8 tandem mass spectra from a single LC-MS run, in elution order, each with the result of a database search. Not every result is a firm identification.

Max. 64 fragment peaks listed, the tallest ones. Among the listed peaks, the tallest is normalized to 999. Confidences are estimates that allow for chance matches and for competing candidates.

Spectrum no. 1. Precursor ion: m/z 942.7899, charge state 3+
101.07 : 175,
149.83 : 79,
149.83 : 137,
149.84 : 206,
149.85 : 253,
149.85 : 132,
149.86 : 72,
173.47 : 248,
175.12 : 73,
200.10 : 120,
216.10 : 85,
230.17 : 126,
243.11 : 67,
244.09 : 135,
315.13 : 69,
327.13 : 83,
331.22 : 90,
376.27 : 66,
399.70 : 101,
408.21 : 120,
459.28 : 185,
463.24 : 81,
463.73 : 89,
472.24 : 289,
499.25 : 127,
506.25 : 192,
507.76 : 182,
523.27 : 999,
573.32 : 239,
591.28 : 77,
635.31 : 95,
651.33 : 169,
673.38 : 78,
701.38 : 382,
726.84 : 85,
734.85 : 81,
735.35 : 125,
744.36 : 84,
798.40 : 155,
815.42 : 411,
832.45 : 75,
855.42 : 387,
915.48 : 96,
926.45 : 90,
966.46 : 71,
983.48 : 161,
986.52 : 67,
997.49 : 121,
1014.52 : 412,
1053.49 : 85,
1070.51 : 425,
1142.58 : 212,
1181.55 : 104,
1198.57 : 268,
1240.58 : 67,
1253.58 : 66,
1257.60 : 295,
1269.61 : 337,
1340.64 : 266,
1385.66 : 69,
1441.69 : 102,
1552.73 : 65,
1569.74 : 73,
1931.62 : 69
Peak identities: y1 at 175.12 | y4 at 523.27 | y5 at 651.33 | y6 at 798.40 | y6²⁺ at 399.70 | y7 at 855.42 | y8 at 983.48 | y9 at 1070.51 | y10 at 1198.57 | y11 at 1269.61 | y11²⁺ at 635.31 | y12 at 1340.64 | y13 at 1441.69 | y14 at 1569.74 | b1 at 331.22 | b2 at 459.28 | b3 at 573.32 | b4 at 701.38 | b5 at 815.42 | b7 at 1014.52 | b8 at 1142.58 | b9 at 1257.60 | b10 at 1385.66 | y3-H2O at 408.21 | y4-NH3 at 506.25 | y8-NH3 at 966.46 | y9-NH3 at 1053.49 | y10-NH3 at 1181.55 | y10-NH3²⁺ at 591.28 | y14-NH3 at 1552.73 | b6-NH3 at 926.45 | b7-NH3 at 997.49 | b9-NH3 at 1240.58 | a4 at 673.38 | a7 at 986.52 | internal-QA at 200.10 | internal-QS at 216.10 | internal-QN at 243.11 | internal-QD at 244.09 | internal-AQD at 315.13 | Q immonium at 101.07 | whole tag at 230.17
Proposed sequence: (+229.16)-TQNQNQAQDQTAAQSQGFQPGH(+57.02)R (confidence 70%) or something else (confidence 30%)
Measured neutral mass: 2825.348 Da

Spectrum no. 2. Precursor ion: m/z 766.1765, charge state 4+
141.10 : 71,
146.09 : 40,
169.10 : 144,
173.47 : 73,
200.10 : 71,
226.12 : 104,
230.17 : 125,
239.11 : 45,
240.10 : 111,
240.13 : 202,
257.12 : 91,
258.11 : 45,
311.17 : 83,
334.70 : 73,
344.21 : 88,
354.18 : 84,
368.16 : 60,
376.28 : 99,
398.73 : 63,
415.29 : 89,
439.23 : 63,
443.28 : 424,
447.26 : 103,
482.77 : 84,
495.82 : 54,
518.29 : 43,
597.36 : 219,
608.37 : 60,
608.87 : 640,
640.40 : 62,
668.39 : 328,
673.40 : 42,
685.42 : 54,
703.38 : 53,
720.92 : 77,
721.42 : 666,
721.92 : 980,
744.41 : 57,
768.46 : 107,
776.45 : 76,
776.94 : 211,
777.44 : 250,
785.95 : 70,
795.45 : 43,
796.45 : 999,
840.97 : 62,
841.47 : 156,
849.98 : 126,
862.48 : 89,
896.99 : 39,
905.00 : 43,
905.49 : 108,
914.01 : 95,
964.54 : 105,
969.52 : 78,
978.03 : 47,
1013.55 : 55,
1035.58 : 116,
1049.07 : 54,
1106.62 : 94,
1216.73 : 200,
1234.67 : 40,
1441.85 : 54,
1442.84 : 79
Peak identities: y1 at 376.28 | y4²⁺ at 495.82 | y6 at 1216.73 | y6²⁺ at 608.87 | y8 at 1441.85 | y8²⁺ at 721.42 | y9²⁺ at 785.95 | y10²⁺ at 849.98 | y11²⁺ at 914.01 | y12²⁺ at 978.03 | y13²⁺ at 1013.55 | y14²⁺ at 1049.07 | b1 at 344.21 | b2 at 443.28 | b4 at 597.36 | b5 at 668.39 | b6 at 796.45 | b8 at 964.54 | b9 at 1035.58 | b10 at 1106.62 | b11 at 1234.67 | y9-H2O²⁺ at 776.94 | y9-NH3²⁺ at 777.44 | y10-H2O²⁺ at 840.97 | y10-NH3²⁺ at 841.47 | y11-H2O²⁺ at 905.00 | y11-NH3²⁺ at 905.49 | y12-NH3²⁺ at 969.52 | a2 at 415.29 | a5 at 640.40 | a6 at 768.46 | internal-PA-CO at 141.10 | internal-PA at 169.10 | internal-AQ at 200.10 | internal-QP at 226.12 | internal-PAA at 240.13 | internal-QQ at 257.12 | internal-QQ(+0.98) at 258.11 | internal-PAAA at 311.17 | internal-PGAQ at 354.18 | internal-PAAAQ at 439.23 | internal-EEQK(+229.16) at 744.41 | whole tag at 230.17 | y8²⁺ 13C at 721.92
Proposed sequence: (+229.16)-NVPGAQPAAAQQQQ(+0.98)PQPEEQK(+229.16)K(+229.16) at M+1 (confidence 50%) or (+229.16)-NVPGAQPAAAQQQQPQ(+0.98)PEEQK(+229.16)K(+229.16) at M+1 (confidence 35%) or (+229.16)-NVPGAQPAAAQQQ(+0.98)QPQPEEQK(+229.16)K(+229.16) at M+1 (confidence 5%)
Species: Chaetomium thermophilum; Measured neutral mass: 3060.677 Da (M+1 peak)

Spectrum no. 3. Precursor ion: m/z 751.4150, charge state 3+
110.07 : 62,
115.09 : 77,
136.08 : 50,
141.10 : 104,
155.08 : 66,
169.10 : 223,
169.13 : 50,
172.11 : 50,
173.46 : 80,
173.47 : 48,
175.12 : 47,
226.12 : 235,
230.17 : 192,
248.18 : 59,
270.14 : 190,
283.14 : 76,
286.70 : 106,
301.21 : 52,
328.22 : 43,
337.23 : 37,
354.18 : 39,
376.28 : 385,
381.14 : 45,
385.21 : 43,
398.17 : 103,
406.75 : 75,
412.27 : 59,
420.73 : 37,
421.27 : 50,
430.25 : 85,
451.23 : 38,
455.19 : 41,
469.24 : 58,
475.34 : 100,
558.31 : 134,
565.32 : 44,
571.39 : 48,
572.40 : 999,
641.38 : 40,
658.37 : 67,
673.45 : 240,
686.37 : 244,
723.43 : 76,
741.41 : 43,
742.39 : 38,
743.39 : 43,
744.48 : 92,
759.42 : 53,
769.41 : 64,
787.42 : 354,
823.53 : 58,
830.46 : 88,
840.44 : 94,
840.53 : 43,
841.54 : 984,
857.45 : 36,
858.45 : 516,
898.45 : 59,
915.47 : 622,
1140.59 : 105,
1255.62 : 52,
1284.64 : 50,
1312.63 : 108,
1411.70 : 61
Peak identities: y1 at 376.28 | y2 at 475.34 | y3 at 572.40 | y3²⁺ at 286.70 | y4 at 673.45 | y4²⁺ at 337.23 | y5 at 744.48 | y6 at 841.54 | y6²⁺ at 421.27 | b1 at 301.21 | b2 at 430.25 | b3 at 558.31 | b4 at 686.37 | b5 at 787.42 | b6 at 858.45 | b7 at 915.47 | b9 at 1140.59 | b10 at 1255.62 | b11 at 1312.63 | b12 at 1411.70 | y4-H2O²⁺ at 328.22 | y6-H2O at 823.53 | y6-H2O²⁺ at 412.27 | b5-H2O at 769.41 | b6-H2O at 840.44 | b7-NH3 at 898.45 | a4 at 658.37 | a5 at 759.42 | a6 at 830.46 | a11 at 1284.64 | internal-PA-CO at 141.10 | internal-GP at 155.08 | internal-PA at 169.10 | internal-PQ at 226.12 | internal-PAT at 270.14 | internal-GPQ at 283.14 | internal-AGPQ at 354.18 | internal-GPQN(+0.98) at 398.17 | whole tag at 230.17
Proposed sequence: (+229.16)-AEQQTAGPQN(+0.98)GVPATPVK(+229.16) (confidence 98%)
Mods: a TMT 6/10/11-plex tag on the N-terminus, deamidation on N10 and a TMT 6/10/11-plex tag on K18; Theoretical neutral mass: 2251.2214 Da; Precursor error: +0.8 ppm; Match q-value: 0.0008; Species: Chaetomium thermophilum; Measured neutral mass: 2251.223 Da; Order taken from the database: P8-Q9

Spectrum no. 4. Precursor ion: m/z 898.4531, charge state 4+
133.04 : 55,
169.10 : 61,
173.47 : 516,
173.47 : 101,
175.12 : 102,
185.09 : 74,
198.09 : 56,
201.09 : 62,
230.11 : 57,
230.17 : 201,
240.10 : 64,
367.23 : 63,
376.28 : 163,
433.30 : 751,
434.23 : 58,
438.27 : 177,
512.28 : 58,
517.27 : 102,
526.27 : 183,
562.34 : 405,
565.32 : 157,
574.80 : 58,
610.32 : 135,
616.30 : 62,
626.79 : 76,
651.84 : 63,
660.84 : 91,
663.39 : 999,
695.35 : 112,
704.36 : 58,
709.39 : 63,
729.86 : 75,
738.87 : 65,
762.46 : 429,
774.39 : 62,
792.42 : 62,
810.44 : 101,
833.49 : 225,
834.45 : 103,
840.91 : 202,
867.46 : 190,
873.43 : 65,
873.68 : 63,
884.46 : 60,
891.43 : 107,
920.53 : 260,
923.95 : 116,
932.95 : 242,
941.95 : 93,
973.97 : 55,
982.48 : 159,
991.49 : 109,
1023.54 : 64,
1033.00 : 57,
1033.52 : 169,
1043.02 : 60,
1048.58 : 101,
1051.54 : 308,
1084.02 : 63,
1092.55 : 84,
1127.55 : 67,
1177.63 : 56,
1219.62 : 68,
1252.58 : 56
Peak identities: y1 at 376.28 | y2 at 433.30 | y3 at 562.34 | y4 at 663.39 | y5 at 762.46 | y6 at 833.49 | y7 at 920.53 | y8 at 1048.58 | y9 at 1177.63 | b1 at 367.23 | b2 at 438.27 | b5 at 709.39 | b6 at 810.44 | b7 at 867.46 | b7²⁺ at 434.23 | b9 at 1051.54 | b9²⁺ at 526.27 | b10²⁺ at 574.80 | b11 at 1219.62 | b11²⁺ at 610.32 | b12²⁺ at 660.84 | b13²⁺ at 704.36 | b16²⁺ at 840.91 | b17²⁺ at 891.43 | b18²⁺ at 941.95 | b19²⁺ at 991.49 | b21²⁺ at 1092.55 | b6-H2O at 792.42 | b9-H2O at 1033.52 | b9-H2O²⁺ at 517.27 | b12-H2O²⁺ at 651.84 | b13-H2O²⁺ at 695.35 | b14-H2O²⁺ at 738.87 | b15-H2O²⁺ at 774.39 | b18-H2O²⁺ at 932.95 | b19-H2O²⁺ at 982.48 | b20-H2O²⁺ at 1033.00 | a9 at 1023.54 | internal-AP at 169.10 | internal-PS at 185.09 | internal-AE at 201.09 | internal-SAA at 230.11 | whole tag at 230.17
Proposed sequence: (+229.16)-HAPSSTGPSPATSSADTTVTTSAAEQSAVTEGK(+229.16) at M+1 (confidence 99%)
Mods: a TMT 6/10/11-plex tag on the N-terminus and a TMT 6/10/11-plex tag on K33; Theoretical neutral mass: 3588.7797 Da; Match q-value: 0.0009; Species: Chaetomium thermophilum; Measured neutral mass: 3589.783 Da (M+1 peak); Order taken from the database: P3-S5, P8-S9, S14-D16, S22-A24

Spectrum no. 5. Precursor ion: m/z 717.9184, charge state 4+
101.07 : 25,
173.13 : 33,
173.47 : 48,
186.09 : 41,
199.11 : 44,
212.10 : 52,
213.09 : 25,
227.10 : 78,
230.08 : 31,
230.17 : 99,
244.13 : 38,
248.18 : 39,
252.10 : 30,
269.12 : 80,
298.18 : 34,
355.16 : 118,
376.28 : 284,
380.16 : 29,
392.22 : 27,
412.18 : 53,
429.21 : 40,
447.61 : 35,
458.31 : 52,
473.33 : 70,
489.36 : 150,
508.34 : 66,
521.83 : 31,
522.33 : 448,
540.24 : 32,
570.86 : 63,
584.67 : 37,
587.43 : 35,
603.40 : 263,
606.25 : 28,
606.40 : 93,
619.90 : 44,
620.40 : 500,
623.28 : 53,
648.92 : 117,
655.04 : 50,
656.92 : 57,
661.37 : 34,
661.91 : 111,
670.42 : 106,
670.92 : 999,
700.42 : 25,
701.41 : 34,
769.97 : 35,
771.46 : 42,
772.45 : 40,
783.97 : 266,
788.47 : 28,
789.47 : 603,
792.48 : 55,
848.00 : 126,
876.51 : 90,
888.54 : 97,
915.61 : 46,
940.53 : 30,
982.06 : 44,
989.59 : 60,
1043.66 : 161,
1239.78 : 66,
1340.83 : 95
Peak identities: y1 at 376.28 | y2 at 489.36 | y3 at 603.40 | y5 at 789.47 | y6 at 888.54 | y7 at 989.59 | b1 at 587.43 | b4 at 915.61 | b4²⁺ at 458.31 | b5 at 1043.66 | b5²⁺ at 522.33 | b6²⁺ at 570.86 | b7 at 1239.78 | b7²⁺ at 620.40 | b8 at 1340.83 | b8²⁺ at 670.92 | b10²⁺ at 783.97 | b11²⁺ at 848.00 | b12²⁺ at 876.51 | b13²⁺ at 940.53 | y4-H2O at 700.42 | y4-NH3 at 701.41 | y5-NH3 at 772.45 | b8-H2O²⁺ at 661.91 | b14-H2O²⁺ at 982.06 | internal-QG at 186.09 | internal-TP at 199.11 | internal-PE at 227.10 | internal-N(+0.98)N at 230.08 | internal-PVT at 298.18 | internal-PEQ at 355.16 | internal-PEQG at 412.18 | internal-PEQGQ at 540.24 | Q immonium at 101.07 | whole tag at 230.17
Proposed sequence: (+229.16)-K(+229.16)ISQQPVTPEQGQTVAN(+0.98)NIK(+229.16) (confidence 95%)
Mods: a TMT 6/10/11-plex tag on the N-terminus, a TMT 6/10/11-plex tag on K1, deamidation on N17 and a TMT 6/10/11-plex tag on K20; Theoretical neutral mass: 2867.6325 Da; Precursor error: +4.2 ppm; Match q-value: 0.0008; Species: Chaetomium thermophilum; Measured neutral mass: 2867.644 Da; Order taken from the database: I2-Q4, P9-E10, A16-N17

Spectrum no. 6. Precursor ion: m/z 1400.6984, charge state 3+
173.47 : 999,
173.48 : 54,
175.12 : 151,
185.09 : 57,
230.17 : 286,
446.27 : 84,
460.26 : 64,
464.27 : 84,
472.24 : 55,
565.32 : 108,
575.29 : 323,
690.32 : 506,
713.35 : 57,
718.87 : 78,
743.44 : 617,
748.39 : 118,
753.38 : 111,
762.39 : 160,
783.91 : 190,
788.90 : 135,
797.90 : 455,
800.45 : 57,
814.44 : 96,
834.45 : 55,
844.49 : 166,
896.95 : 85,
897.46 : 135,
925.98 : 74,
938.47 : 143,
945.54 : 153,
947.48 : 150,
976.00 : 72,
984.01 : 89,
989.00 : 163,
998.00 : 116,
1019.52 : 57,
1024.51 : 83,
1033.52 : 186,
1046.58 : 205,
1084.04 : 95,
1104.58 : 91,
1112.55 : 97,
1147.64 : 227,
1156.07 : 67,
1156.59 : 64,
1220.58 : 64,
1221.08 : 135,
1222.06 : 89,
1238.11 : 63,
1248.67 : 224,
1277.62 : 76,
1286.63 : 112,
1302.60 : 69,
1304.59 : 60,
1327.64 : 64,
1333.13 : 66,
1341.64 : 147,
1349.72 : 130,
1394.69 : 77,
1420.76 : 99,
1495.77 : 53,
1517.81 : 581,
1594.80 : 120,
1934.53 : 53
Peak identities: y1 at 175.12 | y4 at 446.27 | y7 at 743.44 | y8 at 844.49 | y9 at 945.54 | y10 at 1046.58 | y11 at 1147.64 | y12 at 1248.67 | y14 at 1420.76 | y15 at 1517.81 | b2 at 460.26 | b3 at 575.29 | b4 at 690.32 | b10²⁺ at 718.87 | b11²⁺ at 762.39 | b12 at 1594.80 | b12²⁺ at 797.90 | b14²⁺ at 896.95 | b15²⁺ at 947.48 | b16²⁺ at 998.00 | b17²⁺ at 1033.52 | b18²⁺ at 1084.04 | b19²⁺ at 1112.55 | b20²⁺ at 1156.07 | b21²⁺ at 1220.58 | b22²⁺ at 1277.62 | b23²⁺ at 1341.64 | y9-H2O²⁺ at 464.27 | y11-H2O²⁺ at 565.32 | y16-H2O²⁺ at 814.44 | b11-H2O²⁺ at 753.38 | b12-H2O²⁺ at 788.90 | b15-H2O²⁺ at 938.47 | b16-H2O²⁺ at 989.00 | b17-H2O²⁺ at 1024.51 | b23-NH3²⁺ at 1333.13 | prec-NH3³⁺ at 1394.69 | internal-PS at 185.09 | internal-PTTTA at 472.24 | whole tag at 230.17 | b14²⁺ 13C at 897.46 | b21²⁺ 13C at 1221.08
Proposed sequence: (+229.16)-TEDDGK(+229.16)GSTSSAPTTTATGSENQPATTTTTTPSLASLR at M+1 (confidence 98%)
Mods: a TMT 6/10/11-plex tag on the N-terminus and a TMT 6/10/11-plex tag on K6; Theoretical neutral mass: 4198.0767 Da; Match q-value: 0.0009; Species: Chaetomium thermophilum; Measured neutral mass: 4199.073 Da (M+1 peak); Order taken from the database: T1-E2, G5-S10, P13-T14, A25-T26, P32-L34, A35-L37

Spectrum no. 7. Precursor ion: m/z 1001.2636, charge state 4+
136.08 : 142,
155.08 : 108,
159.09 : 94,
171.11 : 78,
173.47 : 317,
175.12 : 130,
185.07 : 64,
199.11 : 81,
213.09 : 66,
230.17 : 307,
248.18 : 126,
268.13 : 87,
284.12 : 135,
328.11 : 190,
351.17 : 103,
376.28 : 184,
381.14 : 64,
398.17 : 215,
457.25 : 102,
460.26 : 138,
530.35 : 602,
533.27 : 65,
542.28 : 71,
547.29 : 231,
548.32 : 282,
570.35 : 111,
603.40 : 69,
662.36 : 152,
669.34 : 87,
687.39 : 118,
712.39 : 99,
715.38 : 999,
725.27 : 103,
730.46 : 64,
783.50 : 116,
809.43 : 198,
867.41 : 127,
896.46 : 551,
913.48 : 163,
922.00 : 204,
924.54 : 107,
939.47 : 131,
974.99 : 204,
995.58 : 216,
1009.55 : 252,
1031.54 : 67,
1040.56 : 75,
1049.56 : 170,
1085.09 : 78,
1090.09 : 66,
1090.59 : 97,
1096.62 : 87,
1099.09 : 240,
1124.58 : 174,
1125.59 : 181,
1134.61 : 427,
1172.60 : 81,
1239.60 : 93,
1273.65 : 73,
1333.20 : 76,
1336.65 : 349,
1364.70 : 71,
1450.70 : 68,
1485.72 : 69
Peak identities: y1 at 175.12 | y4 at 548.32 | y5 at 662.36 | y6 at 809.43 | y7 at 896.46 | y8 at 1009.55 | y9 at 1124.58 | y10 at 1239.60 | y11 at 1336.65 | y12 at 1450.70 | y15²⁺ at 867.41 | y23²⁺ at 1364.70 | b2 at 460.26 | b3 at 547.29 | b5 at 715.38 | b7 at 913.48 | b10 at 1172.60 | b11 at 1273.65 | b13 at 1485.72 | b14²⁺ at 922.00 | b17²⁺ at 1049.56 | b18²⁺ at 1099.09 | b19²⁺ at 1134.61 | b23²⁺ at 1333.20 | b17-H2O²⁺ at 1040.56 | b18-H2O²⁺ at 1090.09 | b18-NH3²⁺ at 1090.59 | a5 at 687.39 | internal-PG at 155.08 | internal-VA at 171.11 | internal-PT at 199.11 | internal-PD at 213.09 | internal-PGE at 284.12 | internal-PDD at 328.11 | internal-PGEN at 398.17 | internal-PDK(+229.16) at 570.35 | Y immonium at 136.08 | whole tag at 230.17 | y9 13C at 1125.59
Proposed sequence: (+229.16)-TESPAPTSTATPDK(+229.16)PASVAPGENPDDISFNPYIR at M+1 (confidence 99%)
Mods: a TMT 6/10/11-plex tag on the N-terminus and a TMT 6/10/11-plex tag on K14; Theoretical neutral mass: 4000.0108 Da; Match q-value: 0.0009; Species: Chaetomium thermophilum; Measured neutral mass: 4001.025 Da (M+1 peak); Order taken from the database: T1-E2, P4-A5, P6-T7, S8-A10, P12-D13, P15-S17, P20-E22, P31-I33

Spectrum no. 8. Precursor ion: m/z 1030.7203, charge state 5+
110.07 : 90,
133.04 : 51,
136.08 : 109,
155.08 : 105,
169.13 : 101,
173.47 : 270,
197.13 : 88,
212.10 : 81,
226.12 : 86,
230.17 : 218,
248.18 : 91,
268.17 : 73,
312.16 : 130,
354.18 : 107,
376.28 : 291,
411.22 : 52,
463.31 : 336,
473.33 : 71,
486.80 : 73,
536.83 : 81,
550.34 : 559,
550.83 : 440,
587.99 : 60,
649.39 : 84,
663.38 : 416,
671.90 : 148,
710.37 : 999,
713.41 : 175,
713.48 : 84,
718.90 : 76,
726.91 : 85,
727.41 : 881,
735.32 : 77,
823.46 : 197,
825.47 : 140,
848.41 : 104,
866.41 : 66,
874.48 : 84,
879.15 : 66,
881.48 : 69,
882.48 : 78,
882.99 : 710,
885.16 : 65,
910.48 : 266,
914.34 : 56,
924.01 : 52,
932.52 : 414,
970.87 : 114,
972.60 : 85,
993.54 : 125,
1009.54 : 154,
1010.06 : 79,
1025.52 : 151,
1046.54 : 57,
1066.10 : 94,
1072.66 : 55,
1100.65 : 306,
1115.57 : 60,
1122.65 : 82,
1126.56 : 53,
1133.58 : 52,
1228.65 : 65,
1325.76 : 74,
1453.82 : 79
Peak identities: y1 at 376.28 | y2 at 463.31 | y3 at 550.34 | y4 at 710.37 | y5 at 823.46 | y6 at 910.48 | y7 at 1025.52 | y8 at 1126.56 | b4 at 972.60 | b4²⁺ at 486.80 | b5 at 1100.65 | b5²⁺ at 550.83 | b7 at 1325.76 | b7²⁺ at 663.38 | b8 at 1453.82 | b8²⁺ at 727.41 | b10²⁺ at 825.47 | b11²⁺ at 882.99 | b12²⁺ at 932.52 | b15²⁺ at 1066.10 | b16²⁺ at 1122.65 | b8-NH3²⁺ at 718.90 | b11-NH3²⁺ at 874.48 | b12-NH3²⁺ at 924.01 | internal-PG at 155.08 | internal-PV-CO at 169.13 | internal-PV at 197.13 | internal-QP at 226.12 | internal-PGL at 268.17 | internal-PVD at 312.16 | internal-QQP at 354.18 | internal-PVDV at 411.22 | H immonium at 110.07 | C(cam) immonium at 133.04 | whole tag at 230.17
Proposed sequence: (+229.16)-K(+229.16)EQQQPQQPVDVPGLLPSSHWASIPVENEDDDTDSLC(+57.02)SSK(+229.16) at M+1 (confidence 75%) or (+229.16)-K(+229.16)EQQQPQQPVDVPGLLPSSHWASIPVEN(+0.98)EDDDTDSLC(+57.02)SSK(+229.16) (confidence 15%)
The extra dalton could be deamidation or an isotope peak.
Species: Chaetomium thermophilum; Measured neutral mass: 5148.565 Da (M+1 peak)

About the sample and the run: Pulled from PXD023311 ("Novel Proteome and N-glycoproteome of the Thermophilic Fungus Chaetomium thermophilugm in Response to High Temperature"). Taxonomy: Thermochaetoides thermophila. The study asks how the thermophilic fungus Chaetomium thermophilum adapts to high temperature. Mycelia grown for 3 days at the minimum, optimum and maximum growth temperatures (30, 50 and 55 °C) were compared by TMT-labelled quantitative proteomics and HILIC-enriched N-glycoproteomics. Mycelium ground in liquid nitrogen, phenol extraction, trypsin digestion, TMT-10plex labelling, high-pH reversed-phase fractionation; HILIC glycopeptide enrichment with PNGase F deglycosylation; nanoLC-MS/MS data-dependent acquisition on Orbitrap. Proteins were subjected to digestion with trypsin. Setup: Q Exactive Plus, HCD.